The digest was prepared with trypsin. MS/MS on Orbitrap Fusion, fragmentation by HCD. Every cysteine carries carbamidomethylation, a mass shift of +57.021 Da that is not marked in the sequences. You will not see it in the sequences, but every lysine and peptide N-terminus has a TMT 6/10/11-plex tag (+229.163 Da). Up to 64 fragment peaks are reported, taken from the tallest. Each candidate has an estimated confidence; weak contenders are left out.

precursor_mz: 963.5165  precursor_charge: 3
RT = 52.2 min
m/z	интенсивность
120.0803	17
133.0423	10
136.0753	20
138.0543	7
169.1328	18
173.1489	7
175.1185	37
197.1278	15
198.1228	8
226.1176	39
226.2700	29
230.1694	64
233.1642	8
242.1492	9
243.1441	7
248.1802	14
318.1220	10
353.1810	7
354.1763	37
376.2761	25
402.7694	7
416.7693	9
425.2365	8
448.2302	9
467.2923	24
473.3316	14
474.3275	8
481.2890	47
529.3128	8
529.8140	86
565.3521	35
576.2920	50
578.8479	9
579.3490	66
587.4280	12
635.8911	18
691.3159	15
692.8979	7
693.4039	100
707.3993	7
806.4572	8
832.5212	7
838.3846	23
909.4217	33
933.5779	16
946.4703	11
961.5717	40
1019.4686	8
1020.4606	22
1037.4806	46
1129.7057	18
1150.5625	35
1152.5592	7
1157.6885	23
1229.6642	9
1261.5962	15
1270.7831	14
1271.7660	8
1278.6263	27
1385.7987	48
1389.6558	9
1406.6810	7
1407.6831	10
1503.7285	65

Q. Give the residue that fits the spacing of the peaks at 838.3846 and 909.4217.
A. The distance between the peaks is 71.0371, which fits the residue mass of alanine (A), 71.0371.

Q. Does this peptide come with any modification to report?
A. None to report.

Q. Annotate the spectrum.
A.
175.1185 y1 +R
448.2302 y3 +LC
576.2920 y4 +Q
691.3159 y5 +D
838.3846 y6 +F
909.4217 y7 +A
1037.4806 y8 +Q
1150.5625 y9 +I
1278.6263 y10 +Q
1406.6810 y11 +Q
1503.7285 y12 +P
587.4280 b1 +K
832.5212 b4 +GTS
416.7693 b4^2
961.5717 b5 +E
481.2890 b5^2
529.8140 b6^2 +P
1157.6885 b7 +V
579.3490 b7^2
1270.7831 b8 +L
635.8911 b8^2
1385.7987 b9 +D
693.4039 b9^2
318.1220 y2-17
1019.4686 y8-18
1020.4606 y8-17
1261.5962 y10-17
1389.6558 y11-17
933.5779 a5
169.1328 PV-28 internal
197.1278 PV internal
198.1228 PQ-28 internal
226.1176 PQ internal
242.1492 QI internal
354.1763 PQQ internal
425.2365 PVLD internal
120.0803 Imm-F
133.0423 Imm-C(cam)
230.1694 tag ion
1407.6831 y11 isotope

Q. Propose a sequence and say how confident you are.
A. KGTSEPVLDPQQIQAFDQLCR 99%

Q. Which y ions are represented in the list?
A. y1, y3, y4, y5, y6, y7, y8, y9, y10, y11 and y12.